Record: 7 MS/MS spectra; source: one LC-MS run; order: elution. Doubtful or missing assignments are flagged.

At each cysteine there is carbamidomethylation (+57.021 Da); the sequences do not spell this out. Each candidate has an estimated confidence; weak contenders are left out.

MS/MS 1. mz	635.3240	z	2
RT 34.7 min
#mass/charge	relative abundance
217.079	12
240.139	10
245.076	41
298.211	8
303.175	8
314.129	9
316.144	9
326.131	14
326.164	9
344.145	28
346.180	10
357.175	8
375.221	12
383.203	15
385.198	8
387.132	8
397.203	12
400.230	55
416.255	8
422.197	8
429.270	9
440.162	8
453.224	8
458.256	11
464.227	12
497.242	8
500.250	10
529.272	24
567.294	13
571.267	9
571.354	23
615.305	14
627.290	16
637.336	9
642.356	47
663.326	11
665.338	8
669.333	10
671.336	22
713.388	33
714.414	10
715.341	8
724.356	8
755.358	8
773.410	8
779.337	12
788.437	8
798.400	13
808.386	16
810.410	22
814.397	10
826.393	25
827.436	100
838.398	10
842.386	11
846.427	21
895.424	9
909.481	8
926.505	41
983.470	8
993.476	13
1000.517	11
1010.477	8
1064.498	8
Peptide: EDVVNALEPQR
Estimated probability: 0.99
Bond coverage: 8 of 10
Ions assigned: y2 +QR at 303.175, y3 +P at 400.230, y4 +E at 529.272, y5 +L at 642.356, y6 +A at 713.388, y7 +N at 827.436, y8 +V at 926.505, b2 +ED at 245.076, b3 +V at 344.145, y3-NH3 at 383.203, y7-NH3 at 810.410, y8-NH3 at 909.481, b3-H2O at 326.131, b7-NH3 at 724.356, a2 at 217.079

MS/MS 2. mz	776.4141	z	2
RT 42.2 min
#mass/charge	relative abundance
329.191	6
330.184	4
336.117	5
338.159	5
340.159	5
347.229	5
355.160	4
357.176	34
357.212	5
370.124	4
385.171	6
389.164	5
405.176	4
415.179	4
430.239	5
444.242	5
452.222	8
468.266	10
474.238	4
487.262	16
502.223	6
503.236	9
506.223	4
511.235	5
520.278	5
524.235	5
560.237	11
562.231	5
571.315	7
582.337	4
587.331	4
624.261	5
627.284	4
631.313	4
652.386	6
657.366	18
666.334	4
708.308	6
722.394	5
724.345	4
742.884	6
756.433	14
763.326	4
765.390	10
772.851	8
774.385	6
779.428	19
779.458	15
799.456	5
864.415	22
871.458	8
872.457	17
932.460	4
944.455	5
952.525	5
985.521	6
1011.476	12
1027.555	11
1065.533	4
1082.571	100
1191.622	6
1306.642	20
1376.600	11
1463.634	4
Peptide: LDQLPGEFAIGHVR
Estimated probability: 0.90
Bond coverage: 6 of 13
Ions assigned: y4 at 468.266, y6 +AI at 652.386, y7 +F at 799.456, y9 +GE at 985.521, y10 +P at 1082.571, b3 +LDQ at 357.176, b12-NH3++ at 631.313, internal-GEFA at 405.176

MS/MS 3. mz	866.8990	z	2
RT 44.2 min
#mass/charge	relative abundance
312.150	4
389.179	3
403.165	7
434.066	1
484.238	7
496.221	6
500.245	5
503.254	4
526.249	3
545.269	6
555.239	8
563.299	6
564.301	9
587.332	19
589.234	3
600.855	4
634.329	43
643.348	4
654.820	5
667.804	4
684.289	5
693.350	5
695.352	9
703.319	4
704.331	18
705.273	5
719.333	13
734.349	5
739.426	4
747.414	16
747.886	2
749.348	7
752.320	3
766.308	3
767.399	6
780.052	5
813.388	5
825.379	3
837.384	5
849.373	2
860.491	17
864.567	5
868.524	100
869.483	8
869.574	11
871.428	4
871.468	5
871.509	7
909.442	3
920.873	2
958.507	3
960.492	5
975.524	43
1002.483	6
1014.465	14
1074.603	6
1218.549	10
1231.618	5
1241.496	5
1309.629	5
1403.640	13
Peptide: SEINAGFFYSNAEQR
Estimated probability: 0.90
Bond coverage: 5 of 14
Ions assigned: y4 at 503.254, y6 +SN at 704.331, y8 +FY at 1014.465, y10 +GF at 1218.549, y12 +NA at 1403.640, b7 at 719.333, b3-H2O at 312.150, b6-NH3 at 555.239, b8-NH3 at 849.373

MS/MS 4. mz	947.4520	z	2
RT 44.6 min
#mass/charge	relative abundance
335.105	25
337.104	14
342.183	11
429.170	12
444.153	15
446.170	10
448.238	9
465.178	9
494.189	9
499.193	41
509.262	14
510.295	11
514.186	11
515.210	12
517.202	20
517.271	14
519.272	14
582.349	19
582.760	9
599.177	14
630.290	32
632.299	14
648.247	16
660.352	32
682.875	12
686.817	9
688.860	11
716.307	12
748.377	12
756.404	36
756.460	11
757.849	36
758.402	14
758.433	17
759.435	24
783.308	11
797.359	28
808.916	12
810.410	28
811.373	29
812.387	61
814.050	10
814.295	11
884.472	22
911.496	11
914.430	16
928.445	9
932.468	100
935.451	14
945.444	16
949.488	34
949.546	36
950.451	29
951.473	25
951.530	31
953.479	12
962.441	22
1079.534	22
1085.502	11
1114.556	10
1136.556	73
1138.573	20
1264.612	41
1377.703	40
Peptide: EGMQALQGFPSASAASVDK
Estimated probability: 0.99
Bond coverage: 9 of 18
Ions assigned: y4 at 448.238, y5 +A at 519.272, y8 +ASA at 748.377, y10 +PS at 932.468, y11 +F at 1079.534, y12 +G at 1136.556, y13 +Q at 1264.612, y14 +L at 1377.703, b4 at 446.170, b5 +A at 517.202, b6 +L at 630.290, b9 +QGF at 962.441, b5-H2O at 499.193, b8-H2O at 797.359

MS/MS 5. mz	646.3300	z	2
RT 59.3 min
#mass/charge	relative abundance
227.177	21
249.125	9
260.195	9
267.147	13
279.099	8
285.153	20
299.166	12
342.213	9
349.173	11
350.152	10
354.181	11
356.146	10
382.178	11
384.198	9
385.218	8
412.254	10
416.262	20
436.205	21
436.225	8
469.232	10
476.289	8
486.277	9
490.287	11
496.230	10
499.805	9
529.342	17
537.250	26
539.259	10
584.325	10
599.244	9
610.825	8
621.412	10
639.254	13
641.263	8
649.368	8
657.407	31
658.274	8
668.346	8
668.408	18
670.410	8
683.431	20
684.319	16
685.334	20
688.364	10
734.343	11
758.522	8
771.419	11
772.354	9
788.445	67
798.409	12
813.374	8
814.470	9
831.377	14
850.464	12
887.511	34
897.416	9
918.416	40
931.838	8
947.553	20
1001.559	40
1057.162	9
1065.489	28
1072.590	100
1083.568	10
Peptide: LIFSFFTSDSK
Estimated probability: 0.99
Bond coverage: 7 of 10
Ions assigned: y3 +DSK at 349.173, y4 +S at 436.205, y5 +T at 537.250, y6 +F at 684.319, y7 +F at 831.377, y8 +S at 918.416, y9 +F at 1065.489, b2 +LI at 227.177, y7-H2O at 813.374

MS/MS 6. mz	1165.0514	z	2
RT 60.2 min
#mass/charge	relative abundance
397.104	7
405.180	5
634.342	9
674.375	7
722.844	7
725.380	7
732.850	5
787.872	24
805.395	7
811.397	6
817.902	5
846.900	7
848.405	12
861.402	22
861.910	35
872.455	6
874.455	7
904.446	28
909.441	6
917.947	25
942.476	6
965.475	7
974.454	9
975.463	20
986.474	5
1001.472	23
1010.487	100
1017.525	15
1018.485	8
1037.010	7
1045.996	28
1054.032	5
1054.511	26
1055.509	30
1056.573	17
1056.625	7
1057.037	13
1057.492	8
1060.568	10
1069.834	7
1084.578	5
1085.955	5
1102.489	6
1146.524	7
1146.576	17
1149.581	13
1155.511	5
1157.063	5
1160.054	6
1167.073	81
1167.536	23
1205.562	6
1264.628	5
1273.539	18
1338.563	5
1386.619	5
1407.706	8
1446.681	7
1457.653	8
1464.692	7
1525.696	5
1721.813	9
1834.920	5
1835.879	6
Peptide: VPSVQDVFAIGDCSGYLESTGK
Estimated probability: 0.60
Ions assigned: y6 at 634.342, y12 at 1273.539, y13 +I at 1386.619, y14 +A at 1457.653, b7 at 725.380, b8 +F at 872.455, b10 +AI at 1056.573

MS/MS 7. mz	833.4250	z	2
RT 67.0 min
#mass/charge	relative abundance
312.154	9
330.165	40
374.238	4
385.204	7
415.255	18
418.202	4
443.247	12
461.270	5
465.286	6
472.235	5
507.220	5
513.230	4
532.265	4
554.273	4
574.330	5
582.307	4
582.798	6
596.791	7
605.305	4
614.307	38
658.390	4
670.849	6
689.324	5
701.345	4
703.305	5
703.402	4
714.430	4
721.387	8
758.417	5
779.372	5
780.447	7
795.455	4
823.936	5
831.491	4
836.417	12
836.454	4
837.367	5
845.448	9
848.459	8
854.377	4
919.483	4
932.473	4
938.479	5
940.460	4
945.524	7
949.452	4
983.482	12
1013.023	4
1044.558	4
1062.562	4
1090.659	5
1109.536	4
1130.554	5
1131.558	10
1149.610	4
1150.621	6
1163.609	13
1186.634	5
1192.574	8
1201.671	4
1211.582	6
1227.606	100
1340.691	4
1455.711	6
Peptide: APNSFGEFLGELVSAK
Estimated probability: 0.60
Ions assigned: y7 at 703.402, y11 at 1149.610, b7 at 703.305, y9-H2O at 945.524

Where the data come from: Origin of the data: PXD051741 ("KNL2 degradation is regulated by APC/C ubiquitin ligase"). Species sampled: Arabidopsis thaliana. The study asks how the kinetochore protein KNL2 is degraded in Arabidopsis and tests the role of the APC/C ubiquitin ligase. Tagged KNL2 was affinity-purified from Arabidopsis suspension cells, and the co-purified proteins were identified by gel-based LC-MS/MS to find interaction partners, including ubiquitin-pathway proteins. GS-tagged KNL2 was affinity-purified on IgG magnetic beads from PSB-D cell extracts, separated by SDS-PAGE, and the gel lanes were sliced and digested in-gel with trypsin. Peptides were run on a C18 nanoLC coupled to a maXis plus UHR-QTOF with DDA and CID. The sample: extract: IgG bead affinity purification, in-gel tryptic digest. Proteins were proteolysed with trypsin. Which instrument? maXis.